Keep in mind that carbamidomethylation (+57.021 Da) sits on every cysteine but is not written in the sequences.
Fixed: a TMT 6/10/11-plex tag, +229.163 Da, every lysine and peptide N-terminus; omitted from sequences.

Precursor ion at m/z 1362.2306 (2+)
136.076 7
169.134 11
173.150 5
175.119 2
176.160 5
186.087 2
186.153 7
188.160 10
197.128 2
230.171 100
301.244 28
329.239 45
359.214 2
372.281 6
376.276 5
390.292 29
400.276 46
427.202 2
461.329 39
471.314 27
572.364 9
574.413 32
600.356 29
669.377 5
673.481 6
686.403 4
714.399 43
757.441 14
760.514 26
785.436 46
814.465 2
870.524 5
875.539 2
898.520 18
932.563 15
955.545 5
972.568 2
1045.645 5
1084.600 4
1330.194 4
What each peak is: no assignments
Assignment: unidentified

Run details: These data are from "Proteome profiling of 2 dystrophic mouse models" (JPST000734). The sample analysed here came from Mus musculus. Sample details: strain: C57BL/6 background; material: tibialis anterior muscle; health: mixed: healthy and Duchenne muscular dystrophy models; time: 16 weeks of age; multiplexed genotypes: wild type, mdx, mdx52 (3 mice each); fraction: IEF fraction 34. Digested with trypsin. Instrument = Q Exactive; fragmentation = HCD.